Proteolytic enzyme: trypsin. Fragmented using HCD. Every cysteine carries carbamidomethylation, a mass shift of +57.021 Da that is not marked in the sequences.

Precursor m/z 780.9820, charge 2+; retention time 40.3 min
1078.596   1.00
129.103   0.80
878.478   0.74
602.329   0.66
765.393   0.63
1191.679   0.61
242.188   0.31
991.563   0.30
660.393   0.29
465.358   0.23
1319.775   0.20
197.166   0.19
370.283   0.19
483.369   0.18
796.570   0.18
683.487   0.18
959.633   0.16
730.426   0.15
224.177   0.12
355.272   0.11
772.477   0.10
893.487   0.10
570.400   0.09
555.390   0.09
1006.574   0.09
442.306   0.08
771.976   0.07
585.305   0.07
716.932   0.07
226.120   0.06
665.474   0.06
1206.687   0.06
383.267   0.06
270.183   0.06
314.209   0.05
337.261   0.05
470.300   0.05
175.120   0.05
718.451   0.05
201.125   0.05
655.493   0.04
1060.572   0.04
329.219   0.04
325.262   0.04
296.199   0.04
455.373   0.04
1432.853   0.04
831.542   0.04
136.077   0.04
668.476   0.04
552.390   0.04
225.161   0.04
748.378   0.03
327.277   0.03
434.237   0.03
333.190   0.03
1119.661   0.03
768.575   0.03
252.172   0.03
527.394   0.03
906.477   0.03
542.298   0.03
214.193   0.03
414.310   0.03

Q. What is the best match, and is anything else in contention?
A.
  KLKLSILYPATTGR (high, 99%)

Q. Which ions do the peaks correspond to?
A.
136.077  imm(Y)
175.120  y1
201.125  int. LS
214.193  a2
224.177  b2-H2O
225.161  b2-NH3
242.188  b2
296.199  int. LSI-H2O
314.209  int. LSI
329.219  int. KLS
333.190  y3
355.272  int. LKL
370.283  b3
434.237  y4
442.306  int. LKLS
455.373  a4
465.358  b4-H2O
483.369  b4
552.390  b5-H2O
570.400  b5
585.305  y6-NH3
602.329  y6
655.493  a6
660.393  y12++
665.474  b6-H2O
683.487  b6
716.932  y13++
765.393  y7
768.575  a7
771.976  precursor-H2O++
772.477  precursor-H2O++ M+1
796.570  b7
878.478  y8
959.633  b8
991.563  y9
1078.596  y10
1191.679  y11
1319.775  y12
1432.853  y13

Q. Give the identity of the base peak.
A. What appears at m/z 1078.596 is y10, namely the last 10 residues (SILYPATTGR), charge 1+.

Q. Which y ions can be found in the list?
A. y1, y3, y4, y6, y7, y8, y9, y10, y11, y12 and y13.

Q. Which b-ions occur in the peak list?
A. b2, b3, b4, b5, b6, b7 and b8.

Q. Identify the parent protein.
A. Peroxiredoxin-6 (PRDX6, P30041), residues 142 to 155.